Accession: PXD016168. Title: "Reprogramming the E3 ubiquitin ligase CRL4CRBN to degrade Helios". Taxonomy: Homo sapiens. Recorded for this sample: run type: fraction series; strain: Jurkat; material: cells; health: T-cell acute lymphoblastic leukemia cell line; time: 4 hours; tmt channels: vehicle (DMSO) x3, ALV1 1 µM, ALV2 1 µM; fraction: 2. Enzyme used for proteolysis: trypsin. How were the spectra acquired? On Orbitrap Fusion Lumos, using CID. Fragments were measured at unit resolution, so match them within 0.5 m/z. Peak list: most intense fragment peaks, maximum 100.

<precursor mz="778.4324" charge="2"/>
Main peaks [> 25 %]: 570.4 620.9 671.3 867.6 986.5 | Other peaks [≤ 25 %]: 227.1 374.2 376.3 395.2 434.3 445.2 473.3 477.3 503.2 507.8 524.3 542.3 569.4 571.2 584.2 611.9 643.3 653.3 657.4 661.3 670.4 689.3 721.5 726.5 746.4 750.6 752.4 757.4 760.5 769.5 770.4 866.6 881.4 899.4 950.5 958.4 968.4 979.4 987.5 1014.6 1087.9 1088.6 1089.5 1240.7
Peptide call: ESVPEFPLSPPK[TMT6plex] [99%]
Elemental formula: C70[13C]4H115N14[15N]O21; Calculated monoisotopic mass: 1554.8496 Da; Mass error: +0.4 ppm; Cleavages seen: 8 of 11; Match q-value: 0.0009; From protein: Stathmin (STMN1, P16949); Location: 30-41; Measured neutral mass: 1554.850 Da
Interpreted peaks:
* 620.9 = y9²⁺
* 867.6 = y6
* 570.4 = y3
* 671.3 = b6-H2O
* 986.5 = b9
* 689.3 = b6
* 968.4 = b9-H2O
* 657.4 = y4
* 670.4 = y10²⁺
* 376.3 = y1
* 1014.6 = y7
* 507.8 = y7²⁺
* 1240.7 = y9
* 899.4 = b8
* 524.3 = b5-H2O
* 542.3 = b5
* 881.4 = b8-H2O
* 473.3 = y2
* 661.3 = a6
* 752.4 = y5-H2O
* 395.2 = b4-H2O
* 987.5 = b9 M+1
* 571.2 = y3 M+1